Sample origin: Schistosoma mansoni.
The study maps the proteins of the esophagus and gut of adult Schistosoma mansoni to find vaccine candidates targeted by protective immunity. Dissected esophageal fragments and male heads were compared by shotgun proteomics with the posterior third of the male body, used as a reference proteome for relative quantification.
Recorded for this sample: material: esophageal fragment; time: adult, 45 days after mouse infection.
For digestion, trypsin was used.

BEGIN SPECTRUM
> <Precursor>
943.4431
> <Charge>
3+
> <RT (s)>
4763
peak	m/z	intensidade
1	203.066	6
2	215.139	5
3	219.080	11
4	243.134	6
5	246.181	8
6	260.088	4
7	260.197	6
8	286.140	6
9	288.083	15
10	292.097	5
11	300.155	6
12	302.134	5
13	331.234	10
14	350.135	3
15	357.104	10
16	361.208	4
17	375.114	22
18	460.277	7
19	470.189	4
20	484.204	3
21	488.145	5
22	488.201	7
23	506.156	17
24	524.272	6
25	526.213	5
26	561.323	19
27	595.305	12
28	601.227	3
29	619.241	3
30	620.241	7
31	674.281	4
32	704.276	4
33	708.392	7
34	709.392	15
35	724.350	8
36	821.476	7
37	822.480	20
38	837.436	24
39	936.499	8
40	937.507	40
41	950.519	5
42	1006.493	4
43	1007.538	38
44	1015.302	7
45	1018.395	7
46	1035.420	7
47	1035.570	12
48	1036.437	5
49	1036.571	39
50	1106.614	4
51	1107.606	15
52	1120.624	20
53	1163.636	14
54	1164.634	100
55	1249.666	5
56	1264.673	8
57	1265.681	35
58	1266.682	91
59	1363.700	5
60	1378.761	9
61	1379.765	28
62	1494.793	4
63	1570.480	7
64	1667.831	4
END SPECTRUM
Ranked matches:
- SMGLDM[Oxidation]NNGVIADMNELGIIEAYDVK 0.60
- SM[Oxidation]GLDMNNGVIADMNELGIIEAYDVK 0.35
Too few site-determining ions to place the modification firmly.
Peak assignments (top candidate):
  1007.538 y9
  837.436 y7
  1120.624 y10
  595.305 y5
  219.080 b2
  246.181 y2
  724.350 y6
  1035.420 b10
  1018.395 b10-NH3
  524.272 y4
  950.519 y8
  1249.666 y11
  1363.700 y12
  361.208 y3
Probably mixed in: MSDGDLTGAVDLFTEAIK/2 at m/z 941.96, with y2 260.197, y3 331.234, y4 460.277, b5 506.156, y5 561.323, b6 619.241, y6 708.392, y7 821.476, y8 936.499, y9 1035.570, y10 1106.614, y11 1163.636, y12 1264.673